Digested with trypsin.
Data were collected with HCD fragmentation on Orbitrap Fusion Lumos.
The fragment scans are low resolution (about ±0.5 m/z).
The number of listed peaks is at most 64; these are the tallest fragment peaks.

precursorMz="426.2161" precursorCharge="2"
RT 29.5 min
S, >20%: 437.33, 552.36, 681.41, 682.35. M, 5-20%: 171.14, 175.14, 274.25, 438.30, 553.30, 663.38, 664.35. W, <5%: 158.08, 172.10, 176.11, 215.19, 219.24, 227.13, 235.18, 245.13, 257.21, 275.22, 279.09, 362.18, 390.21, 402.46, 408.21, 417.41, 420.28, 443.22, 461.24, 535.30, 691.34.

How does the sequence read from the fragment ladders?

Precursor m/z = 426.2161, charge = 2+, neutral mass = 850.418 Da.

y series from the C-terminal end, starting value H2O + H+ (19.018):
y1 175.14: +156.12 = R
y2 274.25: +99.11 = V
y3 437.33: +163.08 = Y
y4 552.36: +115.03 = D
y5 681.41: +129.05 = E
Last y ion to MH+: 170.01 = possibly A + V, or G + L/I

Combined: <gap 170.01>EDYVR. These steps give only the mass of each gap.

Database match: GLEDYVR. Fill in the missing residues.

GL accounts for the 170.01 gap (calc. 170.106).
Total: 850.418 Da calculated, 850.418 Da from the precursor.

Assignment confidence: very strong
Peak identities: [(175.14, "y1"), (274.25, "y2"), (437.33, "y3"), (552.36, "y4"), (681.41, "y5"), (171.14, "b2"), (257.21, "y2-17"), (535.30, "y4-17"), (663.38, "y5-18"), (417.41, "parent-18(2+)"), (438.30, "y3+i"), (553.30, "y4+i"), (682.35, "y5+i")]